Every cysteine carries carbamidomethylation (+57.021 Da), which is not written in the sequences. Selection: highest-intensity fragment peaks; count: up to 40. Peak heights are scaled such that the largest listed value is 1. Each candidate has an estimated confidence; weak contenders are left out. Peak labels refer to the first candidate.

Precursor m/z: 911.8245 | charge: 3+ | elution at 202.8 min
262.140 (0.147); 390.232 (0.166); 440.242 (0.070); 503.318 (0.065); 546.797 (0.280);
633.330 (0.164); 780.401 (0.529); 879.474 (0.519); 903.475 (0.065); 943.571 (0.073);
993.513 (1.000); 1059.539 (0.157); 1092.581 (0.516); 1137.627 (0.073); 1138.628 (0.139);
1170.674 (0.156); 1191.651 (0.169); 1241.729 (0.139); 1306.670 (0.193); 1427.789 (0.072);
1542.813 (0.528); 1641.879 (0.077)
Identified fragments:
262.14  y2+
390.23  y3+
503.32  y4+
943.57  y8+
1170.67  y10+
1241.73  y11+
1427.79  y13+
1542.81  y14+
1641.88  y15+
633.33  b5+
780.40  b6+
879.47  b7+
440.24  b7++
993.51  b8+
1092.58  b9+
546.80  b9++
1191.65  b10+
1306.67  b11+
1059.54  b19++
Proposed peptides:
#1 RVVYDFVNVVN[Deamidated]GEANLQQALIKDK	0.99
Modifications: deamidation on N11; Chemical formula: C122H197N33O38; Matched intensity: 95%; Bonds covered: 14 of 23; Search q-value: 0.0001; Measured neutral mass: 2732.452 Da

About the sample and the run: Species: Pseudomonas putida KT2440. Recorded for this sample: strain: PaW85 (KT2440 isogenic); material: whole cells; genotype: wild type; medium: M9 glucose + casamino acids; time: mid-log phase. Peptides were generated by digestion with trypsin. Data were collected on LTQ Orbitrap XL.